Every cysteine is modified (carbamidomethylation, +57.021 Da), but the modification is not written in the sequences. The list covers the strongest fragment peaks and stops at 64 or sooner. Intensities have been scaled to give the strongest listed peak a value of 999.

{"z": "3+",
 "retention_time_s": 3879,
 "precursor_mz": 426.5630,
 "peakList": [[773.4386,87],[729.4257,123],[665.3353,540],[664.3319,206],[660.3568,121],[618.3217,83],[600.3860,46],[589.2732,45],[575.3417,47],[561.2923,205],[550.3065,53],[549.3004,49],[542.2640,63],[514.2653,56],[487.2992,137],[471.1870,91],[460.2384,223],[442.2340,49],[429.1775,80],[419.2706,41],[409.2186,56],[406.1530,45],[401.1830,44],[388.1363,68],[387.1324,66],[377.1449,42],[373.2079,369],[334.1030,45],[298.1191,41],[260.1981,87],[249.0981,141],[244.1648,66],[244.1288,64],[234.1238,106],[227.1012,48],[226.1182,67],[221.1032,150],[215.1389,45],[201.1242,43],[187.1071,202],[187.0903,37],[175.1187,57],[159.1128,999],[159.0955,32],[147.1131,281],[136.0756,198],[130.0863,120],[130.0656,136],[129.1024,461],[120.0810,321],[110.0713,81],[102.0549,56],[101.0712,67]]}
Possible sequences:
#1 NFDKIVTSPEK - secure, 99%
Molecular formula: C57H92N14O19; Calculated mass: 1276.6663 Da; Cleavages seen: 7 of 10; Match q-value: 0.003; Source protein: COX3 mRNA-specific translational activator PET494 (PET494, P07390); Location: 253-263; Organism: Saccharomyces cerevisiae; Neutral mass: 1276.667 Da
Fragment matches: 102.0549 imm(E) | 120.0810 imm(F) | 129.1024 y1-H2O | 130.0656 y2-NH3++ | 130.0863 y1-NH3 | 147.1131 y1 | 187.1071 y3++ | 234.1238 a2 | 373.2079 y3 | 377.1449 b3 | 442.2340 y4-H2O | 460.2384 y4 | 561.2923 y5 | 618.3217 b5 | 660.3568 y6 | 773.4386 y7

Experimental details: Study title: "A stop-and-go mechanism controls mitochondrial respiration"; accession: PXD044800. Derived from Saccharomyces cerevisiae. Recorded for this sample: material: mitochondria. Digestion enzyme: trypsin. The instrument in this experiment was Orbitrap Exploris 480.